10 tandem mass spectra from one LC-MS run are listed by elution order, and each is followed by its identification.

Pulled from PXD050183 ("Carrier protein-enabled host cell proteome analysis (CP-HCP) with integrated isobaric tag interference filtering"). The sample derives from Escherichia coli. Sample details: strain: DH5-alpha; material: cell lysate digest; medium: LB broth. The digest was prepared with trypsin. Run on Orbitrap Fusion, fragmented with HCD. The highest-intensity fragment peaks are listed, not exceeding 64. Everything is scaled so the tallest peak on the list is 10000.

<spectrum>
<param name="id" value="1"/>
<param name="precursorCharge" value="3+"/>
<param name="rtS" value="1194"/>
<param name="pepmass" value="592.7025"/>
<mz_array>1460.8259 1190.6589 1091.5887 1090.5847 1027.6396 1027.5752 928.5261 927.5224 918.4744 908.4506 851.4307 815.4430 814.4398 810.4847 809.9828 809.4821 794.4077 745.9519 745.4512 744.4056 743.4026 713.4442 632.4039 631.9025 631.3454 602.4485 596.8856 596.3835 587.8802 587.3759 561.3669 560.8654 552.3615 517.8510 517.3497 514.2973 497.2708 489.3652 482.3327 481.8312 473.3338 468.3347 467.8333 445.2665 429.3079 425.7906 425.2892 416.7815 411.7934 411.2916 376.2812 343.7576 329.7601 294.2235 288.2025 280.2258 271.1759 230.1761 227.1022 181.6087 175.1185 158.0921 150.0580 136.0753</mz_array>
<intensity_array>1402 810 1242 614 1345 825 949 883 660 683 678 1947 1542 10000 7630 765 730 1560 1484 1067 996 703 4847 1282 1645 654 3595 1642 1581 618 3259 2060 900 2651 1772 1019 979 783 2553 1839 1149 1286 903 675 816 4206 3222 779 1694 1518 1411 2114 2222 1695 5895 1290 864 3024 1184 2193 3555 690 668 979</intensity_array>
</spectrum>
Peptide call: (tmt)-K(tmt)VYLASAAPEIR
Confidence: 99%
Observed mass: 1775.086 Da
Ions assigned: y2 288.2025, y1 175.1185, b3^2 425.2892, b2^2 343.7576, b6^2 560.8654, b4^2 481.8312, b5^2 517.3497, b1^2 294.2235, b7^2 596.3835, b7-NH3^2 587.8802, y8 814.4398, b8^2 631.9025, y4 514.2973, y7 743.4026, imm Y 136.0753, y4-NH3 497.2708, y9 isotope 928.5261, b6-NH3^2 552.3615, y9 927.5224, y2-NH3 271.1759, b3-NH3^2 416.7815, y1-NH3 158.0921, b7-H2O^2 587.3759, y10 1090.5847

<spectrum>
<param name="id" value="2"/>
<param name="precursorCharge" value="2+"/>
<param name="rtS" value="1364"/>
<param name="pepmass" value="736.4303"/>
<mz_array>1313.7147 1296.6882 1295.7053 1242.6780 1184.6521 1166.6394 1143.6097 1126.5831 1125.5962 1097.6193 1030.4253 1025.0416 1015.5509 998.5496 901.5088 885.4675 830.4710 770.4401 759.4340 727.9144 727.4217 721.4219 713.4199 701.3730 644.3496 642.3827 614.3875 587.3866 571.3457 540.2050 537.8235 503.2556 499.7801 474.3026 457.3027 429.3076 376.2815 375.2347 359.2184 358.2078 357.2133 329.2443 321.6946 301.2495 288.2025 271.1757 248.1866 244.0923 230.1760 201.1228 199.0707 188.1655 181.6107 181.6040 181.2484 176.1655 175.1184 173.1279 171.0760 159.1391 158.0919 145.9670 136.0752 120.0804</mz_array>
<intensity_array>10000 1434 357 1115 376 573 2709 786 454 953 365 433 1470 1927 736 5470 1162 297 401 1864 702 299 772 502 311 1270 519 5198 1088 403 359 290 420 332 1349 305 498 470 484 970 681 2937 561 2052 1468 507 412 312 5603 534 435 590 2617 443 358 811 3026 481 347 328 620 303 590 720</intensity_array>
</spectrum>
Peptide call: (tmt)-VQNAAGDIVSLR
Confidence: 99%
Observed mass: 1470.846 Da
Ions assigned: b7 885.4675, y5 587.3866, y1 175.1184, b1 329.2443, y11 1143.6097, a1 301.2495, b8 998.5496, parent-NH3^2 727.9144, y10 1015.5509, y2 288.2025, b2 457.3027, b4 642.3827, y8 830.4710, b3 571.3457, y3-NH3 358.2078, b9 1097.6193, y11-NH3 1126.5831, b5 713.4199, y9 901.5088, parent-H2O^2 727.4217, y1-NH3 158.0919, b10-H2O 1166.6394, SL internal 201.1228, a4 614.3875, y2-NH3 271.1757, SL-CO internal 173.1279, y3 375.2347, y11-H2O 1125.5962, y7 759.4340, b10 1184.6521, y4 474.3026, AGD internal 244.0923, a2 429.3076, b6 770.4401

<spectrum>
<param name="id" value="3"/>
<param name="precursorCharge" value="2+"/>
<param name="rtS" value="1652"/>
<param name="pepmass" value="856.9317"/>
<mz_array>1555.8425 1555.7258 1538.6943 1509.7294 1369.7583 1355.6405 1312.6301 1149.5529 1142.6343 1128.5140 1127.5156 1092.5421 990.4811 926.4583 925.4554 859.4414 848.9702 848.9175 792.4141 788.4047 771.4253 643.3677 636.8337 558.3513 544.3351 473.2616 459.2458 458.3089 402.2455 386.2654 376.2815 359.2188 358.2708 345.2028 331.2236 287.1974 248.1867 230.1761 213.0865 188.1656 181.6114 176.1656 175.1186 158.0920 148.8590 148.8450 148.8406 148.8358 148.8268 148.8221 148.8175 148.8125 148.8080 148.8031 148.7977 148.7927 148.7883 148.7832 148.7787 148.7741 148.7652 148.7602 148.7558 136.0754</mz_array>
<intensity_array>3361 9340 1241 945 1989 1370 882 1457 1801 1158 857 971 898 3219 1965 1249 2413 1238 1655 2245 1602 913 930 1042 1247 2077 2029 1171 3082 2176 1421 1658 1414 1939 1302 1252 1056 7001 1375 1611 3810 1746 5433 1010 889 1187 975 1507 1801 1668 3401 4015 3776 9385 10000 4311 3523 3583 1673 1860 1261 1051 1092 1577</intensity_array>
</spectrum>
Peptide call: (tmt)-ENISDAMTGLYNR
Confidence: 90%
Observed mass: 1711.849 Da
Ions assigned: y1 175.1186, b5 788.4047, b2 473.2616, y8 925.4554, b1 359.2188, imm Y 136.0754, a1 331.2236, b6 859.4414, y10 isotope 1128.5140, a3 558.3513, y1-NH3 158.0920, b7 990.4811, y10 1127.5156

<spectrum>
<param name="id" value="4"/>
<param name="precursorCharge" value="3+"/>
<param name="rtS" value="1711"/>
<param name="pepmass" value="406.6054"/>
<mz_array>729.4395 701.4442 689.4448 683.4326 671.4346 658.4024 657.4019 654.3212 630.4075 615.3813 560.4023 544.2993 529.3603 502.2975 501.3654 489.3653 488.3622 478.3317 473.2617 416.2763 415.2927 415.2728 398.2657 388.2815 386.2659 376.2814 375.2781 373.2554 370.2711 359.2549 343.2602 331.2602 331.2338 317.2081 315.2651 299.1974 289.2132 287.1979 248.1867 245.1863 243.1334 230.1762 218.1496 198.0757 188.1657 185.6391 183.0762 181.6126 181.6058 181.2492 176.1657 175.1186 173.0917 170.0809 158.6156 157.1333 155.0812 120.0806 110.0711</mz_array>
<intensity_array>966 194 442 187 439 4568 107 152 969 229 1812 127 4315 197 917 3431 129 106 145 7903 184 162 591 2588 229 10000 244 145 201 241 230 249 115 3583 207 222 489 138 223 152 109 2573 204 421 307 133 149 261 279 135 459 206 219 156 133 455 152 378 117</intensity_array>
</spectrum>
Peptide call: (tmt)-SVIEALK(tmt)
Confidence: 98%
Observed mass: 1216.794 Da
Ions assigned: y1 376.2814, b2 416.2763, b4 658.4024, b3 529.3603, b1 317.2081, y2 489.3653, a2 388.2815, y3 560.4023, a4 630.4075, b5 729.4395, a3 501.3654, b2-H2O 398.2657, a1 289.2132, y4 689.4448, y4-H2O 671.4346, y1-NH3 359.2549, a5 701.4442, y2^2 245.1863

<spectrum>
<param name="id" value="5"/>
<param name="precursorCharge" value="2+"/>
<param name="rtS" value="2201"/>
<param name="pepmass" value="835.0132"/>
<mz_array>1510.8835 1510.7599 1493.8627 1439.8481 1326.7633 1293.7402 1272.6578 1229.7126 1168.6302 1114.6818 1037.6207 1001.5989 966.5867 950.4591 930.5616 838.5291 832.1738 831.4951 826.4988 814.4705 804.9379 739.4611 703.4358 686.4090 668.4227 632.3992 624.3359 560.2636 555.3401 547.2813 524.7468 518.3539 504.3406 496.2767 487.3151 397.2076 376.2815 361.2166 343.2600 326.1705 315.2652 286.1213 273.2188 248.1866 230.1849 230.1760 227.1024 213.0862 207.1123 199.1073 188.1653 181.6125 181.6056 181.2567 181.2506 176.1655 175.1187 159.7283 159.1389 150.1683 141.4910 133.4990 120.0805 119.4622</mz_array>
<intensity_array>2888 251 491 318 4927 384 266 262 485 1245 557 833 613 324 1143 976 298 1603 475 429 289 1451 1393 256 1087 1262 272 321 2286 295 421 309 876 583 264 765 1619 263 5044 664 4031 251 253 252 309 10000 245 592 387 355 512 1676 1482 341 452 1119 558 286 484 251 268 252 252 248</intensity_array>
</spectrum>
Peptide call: (tmt)-LPDLAVQAQQK(tmt)
Confidence: 99%
Observed mass: 1668.012 Da
Ions assigned: b1 343.2600, y10 1326.7633, a1 315.2652, b3 555.3401, y1 376.2815, y5 831.4951, b5 739.4611, y4 703.4358, y3 632.3992, y8 1114.6818, y6 930.5616, b4 668.4227, b6 838.5291, y2 504.3406, y7 1001.5989, PDLA internal 397.2076, PDL internal 326.1705, b7 966.5867, PD internal 213.0862, PDLAV internal 496.2767, b8 1037.6207, parent-NH3^2 826.4988, y5-NH3 814.4705, b10 1293.7402, PDLAVQ internal 624.3359, y2-NH3 487.3151, y9 1229.7126, y4-NH3 686.4090

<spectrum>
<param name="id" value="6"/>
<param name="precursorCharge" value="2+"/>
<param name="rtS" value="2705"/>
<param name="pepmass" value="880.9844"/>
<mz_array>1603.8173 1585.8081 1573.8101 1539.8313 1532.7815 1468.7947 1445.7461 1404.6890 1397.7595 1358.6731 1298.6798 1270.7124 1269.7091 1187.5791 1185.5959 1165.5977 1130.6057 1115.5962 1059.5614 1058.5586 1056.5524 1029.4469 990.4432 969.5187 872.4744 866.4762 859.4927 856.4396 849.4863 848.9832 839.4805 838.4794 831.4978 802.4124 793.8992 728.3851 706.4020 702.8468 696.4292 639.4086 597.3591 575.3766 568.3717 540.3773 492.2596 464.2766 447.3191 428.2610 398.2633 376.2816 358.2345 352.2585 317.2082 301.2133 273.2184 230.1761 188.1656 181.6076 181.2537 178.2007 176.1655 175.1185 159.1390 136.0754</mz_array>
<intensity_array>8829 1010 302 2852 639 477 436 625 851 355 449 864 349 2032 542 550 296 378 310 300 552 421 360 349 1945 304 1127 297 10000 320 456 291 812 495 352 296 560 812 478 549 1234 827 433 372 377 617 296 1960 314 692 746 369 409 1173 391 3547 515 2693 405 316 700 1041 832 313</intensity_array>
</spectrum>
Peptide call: (tmt)-AGPLAGYPVVDM(ox)GIR
Confidence: 90%
Observed mass: 1759.954 Da
Ions assigned: parent-NH3^2 872.4744, b1 301.2133, b7 859.4927, y1 175.1185, a7 831.4978, b2 358.2345, b5 639.4086, b6 696.4292, b4 568.3717, a1 273.2184, y4 492.2596, a4 540.3773, b11 1269.7091, parent-CH4SO^2 848.9832, imm Y 136.0754, y8-CH4SO 838.4794

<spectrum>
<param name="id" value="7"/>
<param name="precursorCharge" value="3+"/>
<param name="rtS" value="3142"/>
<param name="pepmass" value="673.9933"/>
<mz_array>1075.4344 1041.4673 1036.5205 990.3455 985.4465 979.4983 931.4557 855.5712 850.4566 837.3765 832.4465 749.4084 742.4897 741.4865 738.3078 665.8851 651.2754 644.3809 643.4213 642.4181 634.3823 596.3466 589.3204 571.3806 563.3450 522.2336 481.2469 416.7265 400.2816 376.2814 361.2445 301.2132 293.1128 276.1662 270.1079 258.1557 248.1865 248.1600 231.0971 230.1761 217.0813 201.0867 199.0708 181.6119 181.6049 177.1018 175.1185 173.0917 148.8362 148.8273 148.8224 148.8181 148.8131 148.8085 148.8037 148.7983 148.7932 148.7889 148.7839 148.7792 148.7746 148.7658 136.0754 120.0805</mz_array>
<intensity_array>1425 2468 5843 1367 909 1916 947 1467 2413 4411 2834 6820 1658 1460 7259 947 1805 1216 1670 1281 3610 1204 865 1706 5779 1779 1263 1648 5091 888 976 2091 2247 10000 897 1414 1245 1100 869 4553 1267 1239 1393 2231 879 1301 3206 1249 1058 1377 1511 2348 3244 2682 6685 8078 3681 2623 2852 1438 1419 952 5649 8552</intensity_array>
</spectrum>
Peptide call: (tmt)-AVYADTEGFVSEMDTR
Confidence: 99%
Observed mass: 2018.958 Da
Ions assigned: y2 276.1662, imm F 120.0805, y6 738.3078, b5 749.4084, b8 1036.5205, b3 563.3450, imm Y 136.0754, b2 400.2816, y7 837.3765, b4 634.3823, y1 175.1185, b6-H2O 832.4465, y9 1041.4673, b6 850.4566, b1 301.2132, b7 979.4983, y5 651.2754, y4 522.2336, y2-H2O 258.1557, DT-H2O internal 199.0708, DT internal 217.0813, TE internal 231.0971

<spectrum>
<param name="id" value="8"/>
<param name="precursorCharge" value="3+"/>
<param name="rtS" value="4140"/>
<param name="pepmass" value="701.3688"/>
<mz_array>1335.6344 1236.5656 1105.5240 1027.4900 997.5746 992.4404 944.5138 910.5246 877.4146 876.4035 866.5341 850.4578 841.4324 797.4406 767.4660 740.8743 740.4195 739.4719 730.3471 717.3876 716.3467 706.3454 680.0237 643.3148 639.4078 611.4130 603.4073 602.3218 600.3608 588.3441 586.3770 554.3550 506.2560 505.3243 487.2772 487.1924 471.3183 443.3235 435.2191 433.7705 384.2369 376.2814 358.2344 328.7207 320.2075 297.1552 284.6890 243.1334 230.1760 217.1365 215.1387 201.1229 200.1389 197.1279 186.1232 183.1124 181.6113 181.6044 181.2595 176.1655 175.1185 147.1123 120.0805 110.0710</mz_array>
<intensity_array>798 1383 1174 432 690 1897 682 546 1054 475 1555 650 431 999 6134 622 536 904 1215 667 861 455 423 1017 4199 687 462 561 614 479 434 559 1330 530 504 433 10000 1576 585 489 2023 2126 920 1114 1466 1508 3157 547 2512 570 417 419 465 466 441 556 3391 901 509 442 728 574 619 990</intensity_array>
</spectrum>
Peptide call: (tmt)-DNQELESLNIEVSVAGR
Confidence: 90%
Observed mass: 2101.085 Da
Ions assigned: y4-H2O 384.2369, b4 716.3467, y1 175.1185, y9 944.5138, y7 717.3876, y6 588.3441, b7-H2O 1027.4900

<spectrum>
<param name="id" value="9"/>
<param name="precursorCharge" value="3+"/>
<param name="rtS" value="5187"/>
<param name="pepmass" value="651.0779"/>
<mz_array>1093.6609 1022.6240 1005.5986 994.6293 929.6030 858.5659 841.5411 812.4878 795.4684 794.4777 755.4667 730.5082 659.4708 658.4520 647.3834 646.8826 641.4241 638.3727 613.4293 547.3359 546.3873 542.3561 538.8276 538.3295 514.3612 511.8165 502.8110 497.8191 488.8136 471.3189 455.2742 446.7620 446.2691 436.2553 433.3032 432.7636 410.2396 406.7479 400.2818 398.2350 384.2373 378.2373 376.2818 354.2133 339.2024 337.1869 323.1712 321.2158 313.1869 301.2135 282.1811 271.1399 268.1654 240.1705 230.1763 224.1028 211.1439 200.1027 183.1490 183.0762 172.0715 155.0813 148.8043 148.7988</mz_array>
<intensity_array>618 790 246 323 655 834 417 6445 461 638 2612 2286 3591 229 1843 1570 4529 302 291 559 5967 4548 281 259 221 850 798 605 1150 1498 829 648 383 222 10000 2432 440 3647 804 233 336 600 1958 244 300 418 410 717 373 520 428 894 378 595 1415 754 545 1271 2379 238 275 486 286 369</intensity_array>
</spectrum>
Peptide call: (tmt)-AVAAVNGPIAQALIGK(tmt)
Confidence: 99%
Observed mass: 1950.212 Da
Ions assigned: y2 433.3032, b7 812.4878, y3 546.3873, b4 542.3561, b5 641.4241, y4 659.4708, b6 755.4667, PI-CO internal 183.1490, y5 730.5082, y1 376.2818, y11-NH3^2 647.3834, b3 471.3189, AQ internal 200.1027, VNG internal 271.1399, y6 858.5659, b2 400.2818, b9 1022.6240, y7 929.6030, b7-H2O 794.4777, b10 1093.6609, PI internal 211.1439, b1 301.2135, GP internal 155.0813, b7-NH3 795.4684, PIA internal 282.1811, y6-NH3 841.5411, GPI internal 268.1654, IAQ internal 313.1869, a9 994.6293, a5 613.4293, NG internal 172.0715, b9-NH3 1005.5986, a4 514.3612

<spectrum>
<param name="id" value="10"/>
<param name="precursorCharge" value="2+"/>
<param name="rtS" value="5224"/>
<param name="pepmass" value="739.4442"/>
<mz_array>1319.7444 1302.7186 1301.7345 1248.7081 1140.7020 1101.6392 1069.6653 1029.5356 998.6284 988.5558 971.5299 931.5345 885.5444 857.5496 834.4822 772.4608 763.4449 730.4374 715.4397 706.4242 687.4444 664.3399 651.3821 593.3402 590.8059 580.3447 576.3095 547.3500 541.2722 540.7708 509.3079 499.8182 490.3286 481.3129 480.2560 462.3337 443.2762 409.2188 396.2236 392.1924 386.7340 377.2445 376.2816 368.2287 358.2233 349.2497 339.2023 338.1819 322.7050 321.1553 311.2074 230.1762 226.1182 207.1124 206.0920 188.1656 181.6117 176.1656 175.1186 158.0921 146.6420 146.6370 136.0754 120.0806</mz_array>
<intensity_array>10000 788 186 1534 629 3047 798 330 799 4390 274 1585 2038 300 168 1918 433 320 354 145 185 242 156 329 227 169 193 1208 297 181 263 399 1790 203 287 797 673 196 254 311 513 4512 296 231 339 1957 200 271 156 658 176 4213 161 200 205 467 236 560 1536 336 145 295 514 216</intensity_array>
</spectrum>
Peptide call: (tmt)-FIGPAGLLAAYR
Confidence: 99%
Observed mass: 1476.874 Da
Ions assigned: y10 988.5558, y11 1101.6392, b7 885.5444, b6 772.4608, y9 931.5345, y1 175.1186, b8 998.6284, b9 1069.6653, y2-NH3 321.1553, b10 1140.7020, imm Y 136.0754, y7 763.4449, b5 715.4397, y1-NH3 158.0921, y5 593.3402, parent-H2O^2 730.4374, y3-NH3 392.1924, a7 857.5496, y4 480.2560, y10-NH3 971.5299, y2 338.1819, imm F 120.0806, IGPA internal 339.2023, y3 409.2188, y5-NH3 576.3095, y8 834.4822, GPA internal 226.1182, y6 706.4242